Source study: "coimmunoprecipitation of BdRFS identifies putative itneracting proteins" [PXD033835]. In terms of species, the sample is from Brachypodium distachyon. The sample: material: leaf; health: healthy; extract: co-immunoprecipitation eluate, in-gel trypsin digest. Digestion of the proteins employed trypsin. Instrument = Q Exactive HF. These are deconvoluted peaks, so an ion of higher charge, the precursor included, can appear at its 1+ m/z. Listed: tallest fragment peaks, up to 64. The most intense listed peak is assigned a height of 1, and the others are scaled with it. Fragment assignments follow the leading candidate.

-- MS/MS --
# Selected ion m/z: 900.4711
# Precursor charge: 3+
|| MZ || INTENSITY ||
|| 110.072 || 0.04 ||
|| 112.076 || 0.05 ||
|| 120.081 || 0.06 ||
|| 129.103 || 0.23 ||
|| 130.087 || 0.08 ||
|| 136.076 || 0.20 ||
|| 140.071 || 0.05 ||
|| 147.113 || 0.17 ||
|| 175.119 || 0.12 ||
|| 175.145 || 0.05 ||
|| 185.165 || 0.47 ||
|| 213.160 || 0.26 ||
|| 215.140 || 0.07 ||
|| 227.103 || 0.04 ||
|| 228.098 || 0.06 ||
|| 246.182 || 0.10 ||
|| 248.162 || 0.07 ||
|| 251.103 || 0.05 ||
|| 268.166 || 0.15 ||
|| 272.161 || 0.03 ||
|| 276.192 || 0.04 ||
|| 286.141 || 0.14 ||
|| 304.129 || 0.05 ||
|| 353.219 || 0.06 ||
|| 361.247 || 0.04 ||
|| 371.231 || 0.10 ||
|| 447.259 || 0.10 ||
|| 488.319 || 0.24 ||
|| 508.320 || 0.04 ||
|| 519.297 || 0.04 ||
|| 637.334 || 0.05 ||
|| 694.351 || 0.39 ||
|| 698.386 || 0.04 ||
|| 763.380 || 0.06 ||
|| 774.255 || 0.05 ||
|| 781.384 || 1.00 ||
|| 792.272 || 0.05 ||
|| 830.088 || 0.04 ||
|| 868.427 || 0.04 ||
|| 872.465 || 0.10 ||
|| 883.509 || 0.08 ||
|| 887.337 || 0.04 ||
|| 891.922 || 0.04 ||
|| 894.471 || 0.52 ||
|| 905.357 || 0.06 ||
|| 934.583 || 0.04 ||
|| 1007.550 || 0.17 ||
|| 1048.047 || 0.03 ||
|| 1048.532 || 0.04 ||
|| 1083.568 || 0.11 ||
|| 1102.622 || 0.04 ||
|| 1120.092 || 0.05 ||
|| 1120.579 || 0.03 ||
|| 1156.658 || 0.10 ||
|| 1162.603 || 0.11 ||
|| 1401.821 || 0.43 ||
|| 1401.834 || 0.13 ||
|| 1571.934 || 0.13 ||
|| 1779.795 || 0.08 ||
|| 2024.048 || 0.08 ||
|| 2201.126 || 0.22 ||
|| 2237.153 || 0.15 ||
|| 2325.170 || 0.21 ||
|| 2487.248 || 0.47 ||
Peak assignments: 110.072 imm H, 120.081 imm F, 129.103 y1-H2O, 130.087 y1-NH3, 136.076 imm Y, 147.113 y1, 185.165 a2, 213.160 b2, 248.162 y2, 361.247 y3, 508.320 y4, 894.471 p-H2O^3, 934.583 y8, 1048.047 y18^2, 1083.568 y19^2, 1162.603 y21^2, 2024.048 y17, 2237.153 y20, 2487.248 y22
What it could be:
  LVYSAAANAAHYRDFDKANLFITK | probable, 90%
Elemental formula: C124H187N33O35
Theoretical neutral mass: 2698.3867 Da
Precursor error: +1.8 ppm
Matched intensity: 38%
Measured neutral mass: 2698.391 Da
Stretches of unproven order: L1-V2, N8-D16, K17-L20